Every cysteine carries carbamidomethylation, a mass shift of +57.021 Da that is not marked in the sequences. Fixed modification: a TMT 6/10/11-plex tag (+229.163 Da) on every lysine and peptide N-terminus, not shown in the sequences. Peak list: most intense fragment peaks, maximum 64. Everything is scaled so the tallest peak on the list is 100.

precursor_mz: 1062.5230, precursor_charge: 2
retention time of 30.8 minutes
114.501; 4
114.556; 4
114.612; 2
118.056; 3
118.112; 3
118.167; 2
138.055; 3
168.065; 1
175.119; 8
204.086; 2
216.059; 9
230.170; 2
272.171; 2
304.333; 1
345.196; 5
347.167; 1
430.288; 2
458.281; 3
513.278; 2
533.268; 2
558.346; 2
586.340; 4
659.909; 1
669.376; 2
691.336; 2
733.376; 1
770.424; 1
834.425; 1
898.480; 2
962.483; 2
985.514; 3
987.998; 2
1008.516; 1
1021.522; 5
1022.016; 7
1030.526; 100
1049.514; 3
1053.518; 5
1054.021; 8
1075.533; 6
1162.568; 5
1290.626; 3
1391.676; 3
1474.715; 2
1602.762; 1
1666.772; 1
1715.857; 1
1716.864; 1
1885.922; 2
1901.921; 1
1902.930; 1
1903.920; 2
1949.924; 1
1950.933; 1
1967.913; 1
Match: DIQMTQ[Deamidated]SPSTLSASVGDR isolated at M+1 (25%); else something else (75%)
Assigned peaks:
* 175.12 = y1
* 1054.02 = p-NH3++ isotope
* 345.20 = b1
* 1053.52 = p-NH3++
* 586.34 = b3
* 458.28 = b2
* 691.34 = y7
* 430.29 = a2
* 230.17 = tag ion
* 558.35 = a3
* 533.27 = y5
* 347.17 = y3

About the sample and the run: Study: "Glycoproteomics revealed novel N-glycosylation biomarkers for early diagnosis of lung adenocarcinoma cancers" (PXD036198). Sample organism: Homo sapiens. Conditions of this sample: material: blood plasma; extract: HILIC-enriched N-glycopeptides, deglycosylated with PNGase F; mixed groups: stage I lung adenocarcinoma and healthy controls. Digestion protease: trypsin. Which instrument and fragmentation? Q Exactive HF and HCD.